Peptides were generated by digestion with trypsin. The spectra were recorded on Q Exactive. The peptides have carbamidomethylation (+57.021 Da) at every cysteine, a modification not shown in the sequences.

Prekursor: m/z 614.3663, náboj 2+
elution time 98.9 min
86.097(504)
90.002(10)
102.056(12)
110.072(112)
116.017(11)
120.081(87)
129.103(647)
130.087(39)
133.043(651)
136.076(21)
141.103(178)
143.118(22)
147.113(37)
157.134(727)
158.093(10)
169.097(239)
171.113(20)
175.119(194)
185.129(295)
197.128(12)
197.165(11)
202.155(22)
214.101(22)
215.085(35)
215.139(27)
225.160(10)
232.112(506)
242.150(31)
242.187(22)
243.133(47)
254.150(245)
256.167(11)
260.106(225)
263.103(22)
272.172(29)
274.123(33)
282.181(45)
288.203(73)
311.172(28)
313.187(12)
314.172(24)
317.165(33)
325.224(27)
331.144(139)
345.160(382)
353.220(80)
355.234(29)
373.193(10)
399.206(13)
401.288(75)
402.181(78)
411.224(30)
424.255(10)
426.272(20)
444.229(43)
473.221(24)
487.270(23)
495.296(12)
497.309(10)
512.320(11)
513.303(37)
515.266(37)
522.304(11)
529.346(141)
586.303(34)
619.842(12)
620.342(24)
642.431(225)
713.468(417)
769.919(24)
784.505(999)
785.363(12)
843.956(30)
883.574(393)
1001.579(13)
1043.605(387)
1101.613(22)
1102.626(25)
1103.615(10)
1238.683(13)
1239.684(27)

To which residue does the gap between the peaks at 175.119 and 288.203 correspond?
The spacing of 113.084 matches leucine or isoleucine (L/I), whose residue mass is 113.084.

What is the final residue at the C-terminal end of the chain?
Arginine [R].

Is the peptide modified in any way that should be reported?
No reportable modification.

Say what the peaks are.
y1 +R 175.119; y2 +L 288.203; y3 +L 401.288; y4 +Q 529.346; y5 +L 642.431; y6 +A 713.468; y7 +A 784.505; y8 +V 883.574; y9 +C 1043.605; y9 2+ 522.304; b2 +AI 185.129; b3 +C 345.160; b4 +V 444.229; b5 +A 515.266; b6 +A 586.303; y1-NH3 158.093; y4-NH3 512.320; a2 157.134; a3 317.165; a5 487.270; internal VA-CO 143.118; internal VA 171.113; internal CV-CO 232.112; internal LQ 242.150; internal AAL 256.167; internal CV 260.106; internal IC 274.123; internal ALQ 313.187; internal CVA 331.144; internal LQL 355.234; internal ICV 373.193; internal CVAA 402.181; internal ALQL 426.272; Imm-L/I 86.097; Imm-C(cam) 133.043

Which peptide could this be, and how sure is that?
AICVAALQLLR, probability 99%